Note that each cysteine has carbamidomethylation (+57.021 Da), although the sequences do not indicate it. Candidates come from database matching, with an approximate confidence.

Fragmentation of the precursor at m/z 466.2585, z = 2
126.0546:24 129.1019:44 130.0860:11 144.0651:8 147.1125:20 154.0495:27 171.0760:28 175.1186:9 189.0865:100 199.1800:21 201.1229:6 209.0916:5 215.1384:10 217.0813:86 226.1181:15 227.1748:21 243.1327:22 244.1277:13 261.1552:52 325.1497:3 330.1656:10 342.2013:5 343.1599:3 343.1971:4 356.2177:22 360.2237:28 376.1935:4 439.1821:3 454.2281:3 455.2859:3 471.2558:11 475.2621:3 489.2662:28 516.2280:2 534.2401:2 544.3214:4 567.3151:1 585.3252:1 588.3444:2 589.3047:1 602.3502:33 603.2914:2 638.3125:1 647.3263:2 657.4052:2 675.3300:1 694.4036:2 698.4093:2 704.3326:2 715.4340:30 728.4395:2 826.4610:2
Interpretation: SELLEVNK
How sure: firm, 99%
Other possibilities: none close
Modified residues: none | Elemental formula: C40H70N10O15 | Theoretical neutral mass: 930.5022 Da | Share of listed intensity explained: 78% | Cleavages seen: 6 of 7 | Source protein: TNFAIP3-interacting protein 1 (TNIP1, Q15025) | Taxon: Homo sapiens | Measured neutral mass: 930.502 Da
Assigned peaks:
- 129.1019: y1-H2O
- 130.0860: y1-NH3
- 147.1125: y1
- 189.0865: a2
- 199.1800: int LL-CO
- 215.1384: int EL-CO
- 217.0813: b2
- 227.1748: int LL
- 243.1327: int EL
- 244.1277: y2-NH3
- 261.1552: y2
- 325.1497: int EVN-H2O
- 330.1656: b3
- 342.2013: int LEV
- 343.1599: int EVN
- 343.1971: y3-NH3
- 356.2177: int ELL
- 360.2237: y3
- 455.2859: int LLEV
- 471.2558: y4-H2O
- 489.2662: y4
- 585.3252: y5-NH3
- 602.3502: y5
- 698.4093: y6-NH3
- 715.4340: y6
- 826.4610: y7-H2O
Probable second peptide in the scan: GHNQPCLLVGSGR/3 at m/z 465.57, with y1 175.1186, y4 376.1935, y5 475.2621, b5 534.2401, y6 588.3444

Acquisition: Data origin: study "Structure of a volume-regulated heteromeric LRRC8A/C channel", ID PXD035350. Organisms in this study: Homo sapiens and Mus musculus. Proteolytic enzyme: trypsin. Tandem mass spectra were obtained on Orbitrap Exploris 480.